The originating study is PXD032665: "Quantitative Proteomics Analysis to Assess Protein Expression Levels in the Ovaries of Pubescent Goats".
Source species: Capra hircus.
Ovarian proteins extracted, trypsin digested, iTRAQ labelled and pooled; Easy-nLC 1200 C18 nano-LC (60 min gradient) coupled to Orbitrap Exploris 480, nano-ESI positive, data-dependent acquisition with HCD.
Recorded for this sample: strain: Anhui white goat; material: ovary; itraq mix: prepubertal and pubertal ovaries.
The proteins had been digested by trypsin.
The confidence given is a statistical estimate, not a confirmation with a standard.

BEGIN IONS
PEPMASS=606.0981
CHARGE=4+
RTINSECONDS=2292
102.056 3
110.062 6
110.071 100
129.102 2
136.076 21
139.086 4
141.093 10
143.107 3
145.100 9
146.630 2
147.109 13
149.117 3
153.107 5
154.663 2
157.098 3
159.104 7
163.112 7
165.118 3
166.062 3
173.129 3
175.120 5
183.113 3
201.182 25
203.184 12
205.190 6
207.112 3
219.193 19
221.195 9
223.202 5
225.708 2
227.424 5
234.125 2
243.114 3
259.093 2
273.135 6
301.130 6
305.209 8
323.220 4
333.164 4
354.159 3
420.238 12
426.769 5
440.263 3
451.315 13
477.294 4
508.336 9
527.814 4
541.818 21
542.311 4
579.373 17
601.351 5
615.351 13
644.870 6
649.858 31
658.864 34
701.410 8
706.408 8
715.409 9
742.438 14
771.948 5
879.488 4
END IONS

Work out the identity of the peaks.
y1 +K[+304.2054] 451.315; y2 +G 508.336; y3 +A 579.373; y4 +Y 742.438; y5 +H 879.488; b1 +[+304.2054]-D 420.238; b2++ +K[+304.2054] 426.769; b3++ +T 477.294; b4++ +E 541.818; b5++ +F 615.351; b6++ +S 658.864; b7++ +I 715.409; b8++ +I 771.948; b6-H2O++ 649.858; b7-H2O++ 706.408; internal-HY-CO 273.135; internal-HY 301.130; imm. E 102.056; imm. H 110.071; imm. Y 136.076; whole tag 305.209

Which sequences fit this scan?
- [+304.2054]-DK[+304.2054]TEFSIIHYAGK[+304.2054]: very high, 99%